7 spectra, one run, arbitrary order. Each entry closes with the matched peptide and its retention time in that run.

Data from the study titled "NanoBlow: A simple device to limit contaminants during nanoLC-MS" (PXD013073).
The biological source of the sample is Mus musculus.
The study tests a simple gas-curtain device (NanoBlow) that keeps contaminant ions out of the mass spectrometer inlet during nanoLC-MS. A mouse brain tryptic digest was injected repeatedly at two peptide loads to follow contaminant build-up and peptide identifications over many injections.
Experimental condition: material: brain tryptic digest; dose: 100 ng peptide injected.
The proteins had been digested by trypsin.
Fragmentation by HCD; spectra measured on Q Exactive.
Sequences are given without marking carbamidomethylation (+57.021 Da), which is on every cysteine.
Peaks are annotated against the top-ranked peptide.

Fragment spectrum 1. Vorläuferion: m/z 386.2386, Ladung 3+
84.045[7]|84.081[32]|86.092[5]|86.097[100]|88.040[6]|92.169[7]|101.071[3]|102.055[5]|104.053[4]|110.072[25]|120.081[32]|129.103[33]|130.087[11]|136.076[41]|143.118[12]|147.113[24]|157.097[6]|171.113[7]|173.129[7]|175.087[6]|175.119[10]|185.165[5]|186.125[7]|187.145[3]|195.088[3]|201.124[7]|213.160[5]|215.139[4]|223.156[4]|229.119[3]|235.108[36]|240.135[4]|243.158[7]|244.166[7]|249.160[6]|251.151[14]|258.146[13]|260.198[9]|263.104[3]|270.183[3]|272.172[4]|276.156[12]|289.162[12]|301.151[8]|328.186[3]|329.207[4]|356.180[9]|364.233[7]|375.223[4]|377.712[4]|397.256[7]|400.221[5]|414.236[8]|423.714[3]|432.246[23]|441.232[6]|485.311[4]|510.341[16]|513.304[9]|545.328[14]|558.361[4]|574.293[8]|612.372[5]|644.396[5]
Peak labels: y1 +K 147.113, y2 +E 276.156, y3 +V 375.223, y4 +G 432.246, y5 +L 545.328, y6 +V 644.396, b2 +GK 186.125, b3 +D 301.151, b4 +I 414.236, b5 +V 513.304, b6 +V 612.372, y1-H2O 129.103, y1-NH3 130.087, y2-H2O 258.146, a5 485.311, internal VLG 270.183, internal DIV 328.186, imm(E-H2O) 84.045, imm(K-NH3) 84.081, imm(L/I) 86.097, imm(D) 88.040, imm(E) 102.055
Candidate peptides: {"GKDIVVLGVEK": 0.99}
Recorded at 43.7 min

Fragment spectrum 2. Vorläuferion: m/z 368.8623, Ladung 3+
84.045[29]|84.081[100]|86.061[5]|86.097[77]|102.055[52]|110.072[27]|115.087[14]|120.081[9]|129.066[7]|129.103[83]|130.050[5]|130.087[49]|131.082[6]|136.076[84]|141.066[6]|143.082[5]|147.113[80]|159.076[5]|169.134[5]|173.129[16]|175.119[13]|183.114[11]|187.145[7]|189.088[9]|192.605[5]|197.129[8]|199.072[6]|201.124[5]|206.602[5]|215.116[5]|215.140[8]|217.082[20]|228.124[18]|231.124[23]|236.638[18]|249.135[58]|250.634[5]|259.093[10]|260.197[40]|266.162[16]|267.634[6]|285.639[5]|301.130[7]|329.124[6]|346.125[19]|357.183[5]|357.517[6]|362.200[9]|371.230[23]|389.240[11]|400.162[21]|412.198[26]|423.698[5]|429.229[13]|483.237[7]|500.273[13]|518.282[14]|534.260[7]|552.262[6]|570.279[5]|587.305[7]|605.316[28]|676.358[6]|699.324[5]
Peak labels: y1 +K 147.113, y2 +I 260.197, y3 +E 389.240, y4 +E 518.282, y5 +S 605.316, y6 +A 676.358, b2 +KH 266.162, b3 +Y 429.229, b3++ 215.116, b4++ +A 250.634, y1-H2O 129.103, y1-NH3 130.087, y3-H2O 371.230, y4-H2O 500.273, b2-NH3 249.135, b3-NH3 412.198, b3-NH3++ 206.602, b4-NH3 483.237, b5-NH3++ 285.639, internal AS-CO 131.082, internal AS-H2O 141.066, internal AS 159.076, internal SE-CO 189.088, internal SE-H2O 199.072, internal SE 217.082, internal EE 259.093, internal HY 301.130, internal SEE 346.125, imm(E-H2O) 84.045, imm(K-NH3) 84.081, imm(L/I) 86.097, imm(E) 102.055, imm(H) 110.072, imm(Y) 136.076
Candidate peptides: {"KHYASEEIK": 0.99}
Recorded at 10.8 min

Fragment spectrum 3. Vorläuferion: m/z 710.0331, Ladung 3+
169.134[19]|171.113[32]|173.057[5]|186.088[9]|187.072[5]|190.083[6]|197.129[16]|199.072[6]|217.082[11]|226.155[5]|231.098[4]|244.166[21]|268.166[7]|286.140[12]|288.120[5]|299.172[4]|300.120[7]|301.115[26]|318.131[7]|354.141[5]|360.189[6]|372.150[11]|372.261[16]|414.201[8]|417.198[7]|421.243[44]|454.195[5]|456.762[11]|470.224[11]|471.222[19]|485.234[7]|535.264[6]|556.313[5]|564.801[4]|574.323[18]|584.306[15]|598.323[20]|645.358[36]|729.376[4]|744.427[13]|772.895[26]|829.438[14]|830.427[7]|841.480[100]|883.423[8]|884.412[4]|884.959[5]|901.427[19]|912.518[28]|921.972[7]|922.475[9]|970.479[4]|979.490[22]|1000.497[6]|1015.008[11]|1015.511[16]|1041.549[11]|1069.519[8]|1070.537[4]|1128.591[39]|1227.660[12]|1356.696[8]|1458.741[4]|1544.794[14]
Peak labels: y2 +PK 244.166, y3 +K 372.261, y5 +SD 574.323, y6 +A 645.358, y7 +V 744.427, y8 +P 841.480, y8++ 421.243, y9 +A 912.518, y9++ 456.762, y11 +SE 1128.591, y11++ 564.801, y12 +V 1227.660, y13 +E 1356.696, y14++ +T 729.376, y15 +S 1544.794, y15++ 772.895, y16++ +I 829.438, y18++ +GQ 921.972, y19++ +D 979.490, y20++ +A 1015.008, b2 +VA 171.113, b3 +D 286.140, b5 +GQ 471.222, b6 +I 584.306, b9 +STE 901.427, b10 +V 1000.497, y2-H2O 226.155, y5-H2O 556.313, y17-NH3++ 884.959, y19-H2O++ 970.479, b5-NH3 454.195, b9-H2O 883.423, b11-H2O 1069.519, internal PV-CO 169.134, internal DG 173.057, internal GQ 186.088, internal AD 187.072, internal PV 197.129, internal SE-H2O 199.072, internal SE 217.082, internal TE 231.098, internal APV 268.166, internal SEA 288.120, internal GQI 299.172, internal STE-H2O 300.120, internal DGQ 301.115, internal STE 318.131, internal ADGQ 372.150, internal DGQI 414.201, internal STEV 417.198, internal PVASD 470.224, internal PVASDK 598.323, y18++ iso1 922.475, y20++ iso1 1015.511
Candidate peptides: {"VADGQISTEVSEAPVASDKPK": 0.99}
Recorded at 44.1 min

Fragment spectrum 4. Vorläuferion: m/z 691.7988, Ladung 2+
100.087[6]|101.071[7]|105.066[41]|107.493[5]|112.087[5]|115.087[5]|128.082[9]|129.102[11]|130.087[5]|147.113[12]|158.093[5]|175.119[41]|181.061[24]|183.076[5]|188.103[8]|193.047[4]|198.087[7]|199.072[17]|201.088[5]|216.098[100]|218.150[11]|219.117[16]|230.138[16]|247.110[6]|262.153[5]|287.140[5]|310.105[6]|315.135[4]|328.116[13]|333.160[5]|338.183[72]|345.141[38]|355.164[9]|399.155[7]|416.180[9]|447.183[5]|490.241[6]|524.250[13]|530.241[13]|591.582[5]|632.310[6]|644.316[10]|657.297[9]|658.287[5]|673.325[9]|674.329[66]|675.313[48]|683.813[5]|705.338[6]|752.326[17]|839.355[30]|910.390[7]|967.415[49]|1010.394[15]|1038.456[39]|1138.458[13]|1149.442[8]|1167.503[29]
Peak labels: y1 +K 147.113, y2 +A 218.150, y7 752.326, y8 +S 839.355, y9 +A 910.390, y10 +G 967.415, y11 +A 1038.456, y12 +E 1167.503, b2 +SQ 216.098, b3 +E 345.141, b4 +A 416.180, y1-H2O 129.102, y1-NH3 130.087, y9-NH3++ 447.183, b2-H2O 198.087, b2-NH3 199.072, b3-NH3 328.116, b4-NH3 399.155, a2 188.103, internal EA-H2O 183.076, internal EA 201.088, imm(Q) 101.071
Candidate peptides: {"SQEAGASGCSTEAK": 0.99}
Recorded at 10.3 min

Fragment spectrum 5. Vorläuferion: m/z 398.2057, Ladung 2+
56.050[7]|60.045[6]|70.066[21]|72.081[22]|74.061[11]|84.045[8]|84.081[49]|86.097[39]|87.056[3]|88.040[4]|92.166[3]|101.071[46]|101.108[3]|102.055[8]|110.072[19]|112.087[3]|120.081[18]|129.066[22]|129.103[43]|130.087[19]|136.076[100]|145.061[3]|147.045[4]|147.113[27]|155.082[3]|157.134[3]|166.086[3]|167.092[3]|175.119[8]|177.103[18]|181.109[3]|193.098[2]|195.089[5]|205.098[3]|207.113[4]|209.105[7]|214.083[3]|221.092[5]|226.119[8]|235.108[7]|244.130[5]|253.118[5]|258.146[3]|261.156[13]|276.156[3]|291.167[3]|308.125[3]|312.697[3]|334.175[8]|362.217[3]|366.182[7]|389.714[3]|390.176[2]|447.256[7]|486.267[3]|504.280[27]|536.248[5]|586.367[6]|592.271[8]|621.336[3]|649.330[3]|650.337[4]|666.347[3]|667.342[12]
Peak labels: y1 +K 147.113, y2 +N 261.156, y4 +SV 447.256, y5 +G 504.280, y6 +Y 667.342, y6++ 334.175, b2 +GA 129.066, y1-H2O 129.103, y1-NH3 130.087, y2-NH3 244.130, y5-H2O 486.267, y6-H2O 649.330, a2 101.071, internal GS 145.061, internal YG-CO 193.098, internal AY-CO 207.113, internal YG 221.092, internal AY 235.108, internal YGS 308.125, imm(S) 60.045, imm(V) 72.081, imm(K-NH3) 84.081, imm(N) 87.056, imm(K) 101.108, imm(Y) 136.076
Candidate peptides: {"GAYGSVNK": 0.99}
Recorded at 11.5 min

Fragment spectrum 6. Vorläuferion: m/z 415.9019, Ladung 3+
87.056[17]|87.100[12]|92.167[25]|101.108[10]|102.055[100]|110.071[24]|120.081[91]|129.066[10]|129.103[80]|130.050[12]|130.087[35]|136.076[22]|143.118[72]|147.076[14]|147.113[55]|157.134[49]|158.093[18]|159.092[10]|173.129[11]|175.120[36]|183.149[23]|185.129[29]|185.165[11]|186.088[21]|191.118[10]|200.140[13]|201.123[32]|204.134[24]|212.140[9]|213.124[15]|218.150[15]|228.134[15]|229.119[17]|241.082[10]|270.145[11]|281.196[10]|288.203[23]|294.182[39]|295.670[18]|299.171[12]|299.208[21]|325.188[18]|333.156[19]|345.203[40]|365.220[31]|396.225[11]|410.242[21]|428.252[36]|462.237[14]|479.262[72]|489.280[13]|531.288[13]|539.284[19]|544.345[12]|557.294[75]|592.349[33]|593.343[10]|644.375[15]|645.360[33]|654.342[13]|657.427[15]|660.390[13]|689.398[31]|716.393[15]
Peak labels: y1 +K 147.113, y2 +F 294.182, y3 +A 365.220, y4 +N 479.262, y5 +L 592.349, y6 +P 689.398, y6++ 345.203, b2 +KA 200.140, b3 +V 299.208, b4 +E 428.252, b5 +E 557.294, b6 +P 654.342, y1-H2O 129.103, y1-NH3 130.087, y4-NH3 462.237, b3-H2O 281.196, b4-H2O 410.242, b5-H2O 539.284, b5-H2O++ 270.145, a1 101.108, internal NA-CO 158.093, internal NA 186.088, internal VE-CO 201.123, internal LN 228.134, internal VE 229.119, internal LNA 299.171, internal PLN 325.188, internal NAF 333.156, internal PLNA 396.225, imm(N) 87.056, imm(E) 102.055, imm(F) 120.081
Candidate peptides: {"KAVEEPLNAFK": 0.99}
Recorded at 40.8 min

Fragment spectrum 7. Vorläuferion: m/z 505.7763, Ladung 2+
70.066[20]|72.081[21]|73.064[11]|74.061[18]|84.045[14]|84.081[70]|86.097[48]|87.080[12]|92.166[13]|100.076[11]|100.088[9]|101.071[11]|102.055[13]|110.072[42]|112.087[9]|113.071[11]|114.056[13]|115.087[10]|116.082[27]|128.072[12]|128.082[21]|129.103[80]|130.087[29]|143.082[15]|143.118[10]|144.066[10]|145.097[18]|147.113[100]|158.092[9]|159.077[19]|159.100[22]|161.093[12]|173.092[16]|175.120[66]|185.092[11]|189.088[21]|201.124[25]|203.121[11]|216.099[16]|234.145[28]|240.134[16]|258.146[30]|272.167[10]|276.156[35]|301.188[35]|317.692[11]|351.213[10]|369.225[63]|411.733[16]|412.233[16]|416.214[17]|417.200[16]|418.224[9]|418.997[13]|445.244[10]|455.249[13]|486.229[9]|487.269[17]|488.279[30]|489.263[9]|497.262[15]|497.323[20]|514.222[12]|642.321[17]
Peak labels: y1 +R 175.120, y2 +P 272.167, y3 +P 369.225, y4 +K 497.323, y5++ +H 317.692, y7++ +TS 411.733, y8++ +S 455.249, b2 +TS 189.088, b5 +TSH 514.222, b6 +K 642.321, y1-NH3 158.092, y3-H2O 351.213, a1 74.061, a2 161.093, a5 486.229, precursor-NH3++ 497.262, imm(P) 70.066, imm(K-NH3) 84.081, imm(H) 110.072, imm(R-NH3) 112.087, y7++ iso1 412.233
Candidate peptides: {"TSTSHKPPR": 0.99}
Recorded at 3.0 min